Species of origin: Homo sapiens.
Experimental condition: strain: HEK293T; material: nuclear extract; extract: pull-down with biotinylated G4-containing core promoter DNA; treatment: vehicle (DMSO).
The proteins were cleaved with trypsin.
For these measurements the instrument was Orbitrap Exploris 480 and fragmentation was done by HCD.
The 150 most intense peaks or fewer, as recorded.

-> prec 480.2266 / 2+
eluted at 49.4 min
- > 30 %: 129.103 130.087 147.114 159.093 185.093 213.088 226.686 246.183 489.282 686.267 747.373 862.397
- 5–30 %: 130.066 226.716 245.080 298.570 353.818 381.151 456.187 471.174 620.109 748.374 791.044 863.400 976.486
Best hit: PDEEGWVK (confidence 99%)
Modified residues: none | Monoisotopic mass: 958.4396 Da | Bonds covered: 5 of 7 | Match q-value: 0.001 | Neutral mass: 958.439 Da | Stretches of unproven order: G5-W6
Fragment annotation: 147.114 [y1 +K], 246.183 [y2 +V], 489.282 [y4 +GW], 747.373 [y6 +EE], 862.397 [y7 +D], 213.088 [b2 +PD], 471.174 [b4 +EE], 129.103 [y1-18], 130.087 [y1-17], 185.093 [a2], 245.080 [internal DE], 159.093 [immonium W], 748.374 [y6+i], 863.400 [y7+i]